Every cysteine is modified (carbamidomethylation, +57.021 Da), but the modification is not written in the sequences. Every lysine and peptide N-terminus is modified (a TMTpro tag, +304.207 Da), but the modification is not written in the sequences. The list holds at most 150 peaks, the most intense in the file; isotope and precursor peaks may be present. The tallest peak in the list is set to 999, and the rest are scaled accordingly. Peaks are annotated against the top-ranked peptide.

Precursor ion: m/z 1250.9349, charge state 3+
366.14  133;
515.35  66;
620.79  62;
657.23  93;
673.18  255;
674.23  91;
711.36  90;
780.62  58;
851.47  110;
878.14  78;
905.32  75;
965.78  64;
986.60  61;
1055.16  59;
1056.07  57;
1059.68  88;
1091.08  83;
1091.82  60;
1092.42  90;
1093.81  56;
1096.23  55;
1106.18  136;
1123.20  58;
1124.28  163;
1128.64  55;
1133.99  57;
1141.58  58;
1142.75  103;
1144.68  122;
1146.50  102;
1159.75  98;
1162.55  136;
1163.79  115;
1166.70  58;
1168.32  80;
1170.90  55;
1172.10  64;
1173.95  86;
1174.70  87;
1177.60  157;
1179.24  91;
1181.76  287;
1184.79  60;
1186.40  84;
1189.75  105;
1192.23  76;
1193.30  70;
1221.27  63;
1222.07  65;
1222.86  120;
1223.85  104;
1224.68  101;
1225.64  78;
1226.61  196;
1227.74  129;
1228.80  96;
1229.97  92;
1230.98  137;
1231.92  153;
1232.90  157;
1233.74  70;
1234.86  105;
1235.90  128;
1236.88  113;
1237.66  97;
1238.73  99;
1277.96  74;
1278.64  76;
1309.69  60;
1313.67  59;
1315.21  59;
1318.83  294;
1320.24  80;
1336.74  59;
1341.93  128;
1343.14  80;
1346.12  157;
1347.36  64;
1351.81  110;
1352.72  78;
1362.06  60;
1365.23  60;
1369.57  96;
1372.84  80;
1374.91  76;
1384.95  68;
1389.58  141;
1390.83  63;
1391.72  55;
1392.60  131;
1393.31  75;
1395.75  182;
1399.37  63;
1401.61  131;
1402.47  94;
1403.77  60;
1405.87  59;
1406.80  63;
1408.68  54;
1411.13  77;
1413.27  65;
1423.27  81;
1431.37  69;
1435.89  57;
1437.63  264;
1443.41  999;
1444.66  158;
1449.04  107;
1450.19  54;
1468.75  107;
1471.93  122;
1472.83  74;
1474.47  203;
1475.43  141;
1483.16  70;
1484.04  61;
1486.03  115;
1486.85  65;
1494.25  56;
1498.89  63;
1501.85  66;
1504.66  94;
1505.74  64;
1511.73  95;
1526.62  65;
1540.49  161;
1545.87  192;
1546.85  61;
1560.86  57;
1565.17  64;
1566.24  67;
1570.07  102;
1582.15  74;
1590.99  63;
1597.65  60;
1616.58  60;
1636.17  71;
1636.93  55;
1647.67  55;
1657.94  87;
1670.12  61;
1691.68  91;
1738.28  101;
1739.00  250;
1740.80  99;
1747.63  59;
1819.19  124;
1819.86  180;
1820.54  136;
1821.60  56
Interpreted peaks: 515.35 (y4); 711.36 (y6); 851.47 (y8-H3PO4); 1059.68 (b15++); 1124.28 (b16++); 1141.58 (b7); 1146.50 (y10-NH3); 1162.55 (y11-H3PO4); 1181.76 (b17++); 1369.57 (y23++); 1389.58 (y12); 1401.61 (b21++); 1406.80 (y13-H3PO4); 1413.27 (y24++); 1437.63 (b22++); 1468.75 (b10); 1471.93 (b23-H3PO4++); 1504.66 (y13); 1505.74 (y13 iso1); 1511.73 (b23-H2O++); 1570.07 (b25-H3PO4++); 1740.80 (b27++)
Likeliest peptide: LEHLESQVLDEQTYQEDEPTIAS(ph)PVGWPR
ID confidence: probable
Molecular formula: C156[13C]7H250N39[15N]2O58P | Precursor error: +1.1 ppm | Explained intensity: 17% | Bonds covered: 12 of 28

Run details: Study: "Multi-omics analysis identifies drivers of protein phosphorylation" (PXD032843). The origin of the sample is Mus musculus. Sample conditions: strain: Collaborative Cross strains (mixed in multiplex); material: kidney; treatment: fasted 6 hours; extract: Fe-NTA phosphopeptide enrichment; multiplexed samples: male and female mice of 58 Collaborative Cross strains plus pooled reference. For digestion, trypsin was used. Peptide fragmentation: CID. Fragment tolerance: 0.5 m/z.